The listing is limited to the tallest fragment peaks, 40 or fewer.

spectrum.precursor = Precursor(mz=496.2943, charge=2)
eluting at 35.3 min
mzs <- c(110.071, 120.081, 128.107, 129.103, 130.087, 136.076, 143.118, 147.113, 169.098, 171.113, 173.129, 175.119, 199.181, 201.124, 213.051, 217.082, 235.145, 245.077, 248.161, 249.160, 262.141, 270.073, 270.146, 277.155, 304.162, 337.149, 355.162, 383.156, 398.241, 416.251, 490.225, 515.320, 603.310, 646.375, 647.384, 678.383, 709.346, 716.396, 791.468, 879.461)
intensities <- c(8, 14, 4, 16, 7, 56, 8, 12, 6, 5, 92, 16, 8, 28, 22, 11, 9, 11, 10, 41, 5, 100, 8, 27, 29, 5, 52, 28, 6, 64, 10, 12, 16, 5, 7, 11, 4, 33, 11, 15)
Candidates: {"SILYVPATK": 0.99}
PTMs: none | Theoretical neutral mass: 990.5750 Da | Precursor error: -0.9 ppm | Intensity explained: 49% | Measured neutral mass: 990.574 Da | Order not shown by the fragments: S1-I2, P6-A7
Marked peaks: y1-H2O (129.103) | y1-NH3 (130.087) | Imm-Y (136.076) | y1 (147.113) | internal PA (169.098) | a2 (173.129) | b2 (201.124) | y2 (248.161) | y5-H2O++ (249.160) | internal PAT (270.146) | internal LY (277.155) | y4-H2O (398.241) | y4 (416.251) | y5 (515.320) | y6 (678.383) | y7 (791.468)

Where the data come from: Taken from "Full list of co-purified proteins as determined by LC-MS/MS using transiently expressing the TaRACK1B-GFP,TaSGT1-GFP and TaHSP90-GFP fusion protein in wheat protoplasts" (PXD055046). Sample organism: Triticum aestivum. Conditions of this sample: material: protoplasts; genotype: transient expression of TaSGT1-GFP; treatment: bait TaSGT1-GFP; time: 16 h after transfection; extract: immunoprecipitation eluate. The digesting enzyme was trypsin. MS2 fragmentation method: HCD.